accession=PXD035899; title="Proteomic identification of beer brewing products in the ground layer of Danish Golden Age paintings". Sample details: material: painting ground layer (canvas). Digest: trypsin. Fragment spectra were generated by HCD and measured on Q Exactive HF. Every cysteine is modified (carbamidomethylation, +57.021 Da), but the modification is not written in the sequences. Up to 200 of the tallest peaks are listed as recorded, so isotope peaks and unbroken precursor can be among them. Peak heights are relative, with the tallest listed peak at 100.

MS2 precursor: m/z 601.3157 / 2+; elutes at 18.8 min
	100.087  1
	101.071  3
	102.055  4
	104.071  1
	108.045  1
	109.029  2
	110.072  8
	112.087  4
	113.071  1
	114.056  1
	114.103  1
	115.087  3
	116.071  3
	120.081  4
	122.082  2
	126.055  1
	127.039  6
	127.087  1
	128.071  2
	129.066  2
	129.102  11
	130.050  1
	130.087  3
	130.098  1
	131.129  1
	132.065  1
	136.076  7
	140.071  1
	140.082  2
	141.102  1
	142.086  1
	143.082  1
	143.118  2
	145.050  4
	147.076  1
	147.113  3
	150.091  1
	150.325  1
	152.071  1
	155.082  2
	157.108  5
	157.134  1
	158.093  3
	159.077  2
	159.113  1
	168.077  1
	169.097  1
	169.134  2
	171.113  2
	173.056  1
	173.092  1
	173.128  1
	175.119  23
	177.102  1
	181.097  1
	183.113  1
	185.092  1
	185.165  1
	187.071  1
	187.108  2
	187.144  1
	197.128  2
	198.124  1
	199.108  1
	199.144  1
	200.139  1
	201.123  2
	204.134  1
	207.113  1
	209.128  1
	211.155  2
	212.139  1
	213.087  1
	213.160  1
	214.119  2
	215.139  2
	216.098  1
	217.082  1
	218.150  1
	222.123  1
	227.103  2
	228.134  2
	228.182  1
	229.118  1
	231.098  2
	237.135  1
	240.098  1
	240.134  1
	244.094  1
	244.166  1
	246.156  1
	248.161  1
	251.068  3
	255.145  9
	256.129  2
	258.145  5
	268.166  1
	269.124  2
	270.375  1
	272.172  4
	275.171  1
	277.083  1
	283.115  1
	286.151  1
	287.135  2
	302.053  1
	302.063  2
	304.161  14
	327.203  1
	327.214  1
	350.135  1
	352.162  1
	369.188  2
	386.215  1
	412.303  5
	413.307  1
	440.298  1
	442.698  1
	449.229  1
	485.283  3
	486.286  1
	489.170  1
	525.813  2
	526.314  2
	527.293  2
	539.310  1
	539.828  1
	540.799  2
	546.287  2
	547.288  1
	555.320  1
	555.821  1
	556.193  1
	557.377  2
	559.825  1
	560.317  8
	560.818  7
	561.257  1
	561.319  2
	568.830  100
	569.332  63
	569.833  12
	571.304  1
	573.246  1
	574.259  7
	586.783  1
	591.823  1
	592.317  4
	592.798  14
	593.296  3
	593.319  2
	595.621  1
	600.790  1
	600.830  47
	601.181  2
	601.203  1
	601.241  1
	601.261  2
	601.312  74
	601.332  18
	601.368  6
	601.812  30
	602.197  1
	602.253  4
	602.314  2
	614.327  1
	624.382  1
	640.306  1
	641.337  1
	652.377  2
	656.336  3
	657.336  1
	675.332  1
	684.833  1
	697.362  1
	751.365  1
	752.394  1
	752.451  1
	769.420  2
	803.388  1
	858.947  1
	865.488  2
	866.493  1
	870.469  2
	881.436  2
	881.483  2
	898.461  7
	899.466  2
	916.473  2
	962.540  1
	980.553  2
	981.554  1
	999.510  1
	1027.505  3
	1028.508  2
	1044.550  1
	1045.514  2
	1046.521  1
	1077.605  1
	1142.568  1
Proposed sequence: REIQEELER
Estimated confidence: confident
Formula: C49H84N16O19; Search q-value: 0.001
Marked peaks:
imm. Q	101.071
imm. E	102.055
imm. R-17	112.087
y1-18	157.108
y1-17	158.093
y1	175.119
b4-18^2+	255.145
b2-17	269.124
b2	286.151
y2-17	287.135
y2	304.161
b4	527.293
y4	546.287
y4 iso1	547.288
p-17^2+	592.798
p-17^2+ iso1	593.296
p^2+	601.312
p^2+ iso1	601.812
p^2+ iso2	602.314
b5	656.336
b5 iso1	657.336
y5	675.332
y6	803.388
a7	870.469
b7-17	881.436
b7	898.461
b7 iso1	899.466
y7	916.473
a8	999.510
b8	1027.505
b8 iso1	1028.508
y8	1045.514
y8 iso1	1046.521